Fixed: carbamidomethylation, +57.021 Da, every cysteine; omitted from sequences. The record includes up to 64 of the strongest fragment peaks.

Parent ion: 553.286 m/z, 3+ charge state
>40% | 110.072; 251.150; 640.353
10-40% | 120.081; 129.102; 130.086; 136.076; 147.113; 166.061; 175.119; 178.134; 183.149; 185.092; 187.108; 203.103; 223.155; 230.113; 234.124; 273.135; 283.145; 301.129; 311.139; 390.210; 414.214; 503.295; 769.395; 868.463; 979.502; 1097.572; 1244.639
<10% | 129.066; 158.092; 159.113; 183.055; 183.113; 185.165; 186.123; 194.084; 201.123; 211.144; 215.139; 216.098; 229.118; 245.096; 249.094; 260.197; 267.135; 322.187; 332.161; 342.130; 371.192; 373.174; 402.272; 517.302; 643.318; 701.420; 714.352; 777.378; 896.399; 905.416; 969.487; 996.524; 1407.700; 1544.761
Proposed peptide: LHYFTQVEHLSQR (99%)
Modifications: none
Elemental formula: C75H112N22O21
Precursor neutral mass: 1656.836 Da
Assigned peaks:
| m/z | ion |
|---|---|
| 110.072 | immonium H |
| 120.081 | immonium F |
| 136.076 | immonium Y |
| 158.092 | y(1)-NH3+ |
| 175.119 | y(1)+ |
| 183.113 | int(LS-H2O) |
| 201.123 | int(LS) |
| 216.098 | int(SQ) |
| 223.155 | a(2)+ |
| 229.118 | int(VE) |
| 230.113 | int(TQ) |
| 251.150 | b(2)+ |
| 273.135 | int(HY-CO) |
| 283.145 | int(YF-CO) |
| 301.129 | int(HY) |
| 311.139 | int(YF) |
| 390.210 | y(3)+ |
| 414.214 | b(3)+ |
| 503.295 | y(4)+ |
| 640.353 | y(5)+ |
| 769.395 | y(6)+ |
| 868.463 | y(7)+ |
| 979.502 | y(8)-NH3+ |
| 996.524 | y(8)+ |
| 1097.572 | y(9)+ |
| 1244.639 | y(10)+ |
| 1407.700 | y(11)+ |
| 1544.761 | y(12)+ |

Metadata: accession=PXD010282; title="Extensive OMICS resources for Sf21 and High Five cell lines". The study covers Spodoptera frugiperda and Trichoplusia ni. Experimental condition: strain: Sf21; material: cells; extract: tryptic peptides, high pH reversed-phase prefractionated; method: MaxQuant Andromeda peak list, HCD FTMS. The peptides result from digestion with trypsin. Peaks come from MaxQuant's processed lists, in which most multiply charged fragments are given as 1+.